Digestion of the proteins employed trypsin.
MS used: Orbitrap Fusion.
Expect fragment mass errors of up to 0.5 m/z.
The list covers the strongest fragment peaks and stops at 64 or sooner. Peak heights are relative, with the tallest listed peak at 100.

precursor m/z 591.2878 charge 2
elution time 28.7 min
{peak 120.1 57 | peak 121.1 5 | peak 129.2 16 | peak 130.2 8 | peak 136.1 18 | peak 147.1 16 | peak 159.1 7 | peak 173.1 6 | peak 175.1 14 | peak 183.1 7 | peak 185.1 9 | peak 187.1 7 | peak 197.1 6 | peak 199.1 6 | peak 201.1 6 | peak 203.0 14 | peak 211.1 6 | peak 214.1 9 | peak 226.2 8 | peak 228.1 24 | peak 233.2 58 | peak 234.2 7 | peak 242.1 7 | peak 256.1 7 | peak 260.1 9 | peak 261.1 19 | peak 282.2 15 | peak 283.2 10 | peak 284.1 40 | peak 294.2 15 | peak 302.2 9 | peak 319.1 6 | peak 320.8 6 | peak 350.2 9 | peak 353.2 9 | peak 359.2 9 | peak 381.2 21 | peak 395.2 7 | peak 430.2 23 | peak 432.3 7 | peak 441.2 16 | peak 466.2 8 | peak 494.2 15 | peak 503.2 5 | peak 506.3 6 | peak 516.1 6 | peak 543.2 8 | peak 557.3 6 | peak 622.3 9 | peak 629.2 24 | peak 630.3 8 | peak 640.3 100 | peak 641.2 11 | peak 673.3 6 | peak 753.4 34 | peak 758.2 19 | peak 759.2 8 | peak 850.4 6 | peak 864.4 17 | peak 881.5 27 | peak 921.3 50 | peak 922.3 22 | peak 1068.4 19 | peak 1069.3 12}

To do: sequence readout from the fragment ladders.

The 2+ precursor ion, m/z 591.2878, has neutral mass 1180.561 Da.

y series, C-terminal end first, starting from the mass of water plus a proton (19.018):
y1 147.1: +128.1 = K/Q
y2 294.2: +147.1 = F
y3 441.2: +147.0 = F
y5 629.2: +188.0 = a gap, perhaps G + M, or S + T
y6 758.2: +129.0 = E
y7 921.3: +163.1 = Y
y8 1068.4: +147.1 = F
The whole peptide (MH+) lies 113.2 above the last y ion, matching L/I

What the steps support is LFYE[188.0 Da]FF(K/Q); they leave the rest open. Leu and Ile weigh the same, so both are written L.

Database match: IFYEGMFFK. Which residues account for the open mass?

GM weighs 188.062, for the gap of 188.0.
Total: 1180.563 Da calculated, 1180.561 Da from the precursor.

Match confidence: near certain
Peaks accounted for: 120.1 imm F, 136.1 imm Y, 147.1 y1, 233.2 a2, 261.1 b2, 294.2 y2, 441.2 y3, 629.2 y5, 630.3 y5 iso1, 758.2 y6, 759.2 y6 iso1, 921.3 y7, 922.3 y7 iso1, 1068.4 y8, 1069.3 y8 iso1